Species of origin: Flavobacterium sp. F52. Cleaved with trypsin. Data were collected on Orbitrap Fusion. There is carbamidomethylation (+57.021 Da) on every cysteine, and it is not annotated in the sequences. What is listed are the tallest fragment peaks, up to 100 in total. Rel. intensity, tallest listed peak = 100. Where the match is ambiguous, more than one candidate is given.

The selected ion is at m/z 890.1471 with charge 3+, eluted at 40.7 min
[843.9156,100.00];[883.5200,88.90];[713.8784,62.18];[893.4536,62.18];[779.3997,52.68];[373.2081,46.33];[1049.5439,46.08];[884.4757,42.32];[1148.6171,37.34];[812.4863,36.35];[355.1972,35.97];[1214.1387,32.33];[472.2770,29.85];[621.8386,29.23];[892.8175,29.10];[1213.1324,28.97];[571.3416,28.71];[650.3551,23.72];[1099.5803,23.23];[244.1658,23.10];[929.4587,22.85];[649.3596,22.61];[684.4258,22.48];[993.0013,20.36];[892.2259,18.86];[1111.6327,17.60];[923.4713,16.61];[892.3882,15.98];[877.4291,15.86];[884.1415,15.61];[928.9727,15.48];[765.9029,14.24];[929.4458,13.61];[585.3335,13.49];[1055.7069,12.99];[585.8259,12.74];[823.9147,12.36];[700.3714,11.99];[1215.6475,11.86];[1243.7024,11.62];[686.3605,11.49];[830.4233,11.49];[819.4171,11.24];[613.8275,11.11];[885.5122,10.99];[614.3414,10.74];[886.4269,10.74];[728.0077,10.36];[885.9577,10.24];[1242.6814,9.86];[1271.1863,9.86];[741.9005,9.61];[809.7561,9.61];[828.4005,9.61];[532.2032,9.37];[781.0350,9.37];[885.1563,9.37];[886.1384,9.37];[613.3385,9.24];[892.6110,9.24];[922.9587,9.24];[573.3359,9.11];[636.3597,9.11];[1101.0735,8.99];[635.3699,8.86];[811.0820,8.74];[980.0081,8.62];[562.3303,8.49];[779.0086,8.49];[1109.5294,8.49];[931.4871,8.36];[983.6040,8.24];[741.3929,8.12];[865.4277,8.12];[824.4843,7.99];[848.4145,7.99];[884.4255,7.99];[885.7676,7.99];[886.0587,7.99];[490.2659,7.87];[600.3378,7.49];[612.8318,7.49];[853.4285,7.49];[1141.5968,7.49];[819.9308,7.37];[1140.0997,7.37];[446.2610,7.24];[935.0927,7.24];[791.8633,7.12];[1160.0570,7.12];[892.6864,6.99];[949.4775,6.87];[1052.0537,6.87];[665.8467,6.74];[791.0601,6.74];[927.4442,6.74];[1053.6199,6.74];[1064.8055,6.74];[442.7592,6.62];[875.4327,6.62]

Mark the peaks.
244.1658 = y2 +PK; 373.2081 = y3 +E; 472.2770 = y4 +V; 571.3416 = y5 +V; 684.4258 = y6 +I; 812.4863 = y7 +Q; 883.5200 = y8 +A; 1111.6327 = y10 +EV; 1242.6814 = y11 +M; 621.8386 = y11++; 686.3605 = y12++ +E; 823.9147 = y15++ +FGA; 809.7561 = y22+++; 824.4843 = b7; 585.3335 = b10++ +PTF; 649.3596 = b12++ +GA; 713.8784 = b13++ +E; 779.3997 = b14++ +M; 843.9156 = b15++ +E; 893.4536 = b16++ +V; 928.9727 = b17++ +A; 993.0013 = b18++ +Q; 1049.5439 = b19++ +I; 1148.6171 = b21++ +VV; 1213.1324 = b22++ +E; 355.1972 = y3-H2O; 612.8318 = y11-H2O++; 1140.0997 = b21-NH3++; 884.1415 = parent-H2O+++; 884.4757 = parent-NH3+++; 613.3385 = y11-H2O++ isotope

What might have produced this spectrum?
KIPKDELPTFGAEMEVAQIVVEPK
Conf.: 99%